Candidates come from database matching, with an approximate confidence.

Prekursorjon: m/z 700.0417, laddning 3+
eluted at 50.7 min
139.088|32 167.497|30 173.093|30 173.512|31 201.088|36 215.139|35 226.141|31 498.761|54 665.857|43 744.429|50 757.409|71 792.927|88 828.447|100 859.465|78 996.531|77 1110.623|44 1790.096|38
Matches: {"EAELAAIAGYLHDIGNVVSR": 0.90}
Modified residues: none; Calculated monoisotopic mass: 2097.0855 Da; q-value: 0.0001; From protein: Metal dependent phosphohydrolase (SAMN02745219_01930, A0A1M6H7P5); Residues whose order the peaks leave open: E1-A2, E3-L4, I7-L11, I14-R20
Fragment annotation: 173.093 is a2, 201.088 is b2, 498.761 is y9++, 744.429 is y7, 757.409 is y14++, 792.927 is y15++, 828.447 is y16++, 859.465 is y8, 996.531 is y9

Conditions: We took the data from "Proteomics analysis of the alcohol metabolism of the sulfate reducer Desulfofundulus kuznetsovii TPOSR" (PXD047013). The biological material was derived from Desulfofundulus sp. TPOSR. Recorded for this sample: strain: TPOSR (DSM 110707); genome: GCF_011393055.1; material: cells; treatment: lactate (20 mM) as electron donor; time: mid-exponential phase. The proteins were cleaved with trypsin. Fragment spectra were generated by HCD and measured on Orbitrap Exploris 480.